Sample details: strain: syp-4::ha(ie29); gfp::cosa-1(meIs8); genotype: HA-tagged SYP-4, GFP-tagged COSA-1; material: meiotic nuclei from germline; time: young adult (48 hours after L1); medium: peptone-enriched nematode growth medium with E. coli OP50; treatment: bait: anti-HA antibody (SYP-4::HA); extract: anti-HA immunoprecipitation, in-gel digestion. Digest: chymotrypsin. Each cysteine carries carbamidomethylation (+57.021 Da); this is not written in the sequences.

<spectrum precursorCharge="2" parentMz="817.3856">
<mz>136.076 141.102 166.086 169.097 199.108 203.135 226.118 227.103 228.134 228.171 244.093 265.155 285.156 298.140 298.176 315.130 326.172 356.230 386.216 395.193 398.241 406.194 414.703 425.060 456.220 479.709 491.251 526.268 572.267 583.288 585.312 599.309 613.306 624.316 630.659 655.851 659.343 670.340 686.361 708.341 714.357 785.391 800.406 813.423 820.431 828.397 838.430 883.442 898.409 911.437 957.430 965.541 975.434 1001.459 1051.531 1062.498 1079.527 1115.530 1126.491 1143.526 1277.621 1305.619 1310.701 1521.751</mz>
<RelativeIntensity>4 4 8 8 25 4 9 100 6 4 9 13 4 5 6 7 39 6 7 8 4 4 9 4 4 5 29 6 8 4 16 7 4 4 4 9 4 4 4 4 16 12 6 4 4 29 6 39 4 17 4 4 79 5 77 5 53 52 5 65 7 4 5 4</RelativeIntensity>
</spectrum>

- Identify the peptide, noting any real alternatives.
  ASARAQENM[Oxidation]PAPEVF
Match confidence: almost certain
Other possibilities: -

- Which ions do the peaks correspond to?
  m/z 166.086: y1
m/z 265.155: y2
m/z 298.140: APE internal
m/z 326.172: PEV internal
m/z 386.216: b4
m/z 395.193: PAPE internal
m/z 414.703: b8(2+)
m/z 479.709: b9-NH3(2+)
m/z 491.251: y4
m/z 572.267: b11(2+)
m/z 585.312: b6
m/z 659.343: y6
m/z 686.361: a7
m/z 714.357: b7
m/z 785.391: precursor-CH4SO(2+)
m/z 800.406: a8
m/z 828.397: b8
m/z 911.437: b9-CH4SO
m/z 957.430: b9-H2O
m/z 975.434: b9
m/z 1079.527: b11-CH4SO
m/z 1115.530: a11
m/z 1126.491: b11-NH3
m/z 1143.526: b11
m/z 1305.619: b13-CH4SO

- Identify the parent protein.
  Protein disulfide-isomerase A6 homolog (pdi-6, Q11067), residues 268 to 282.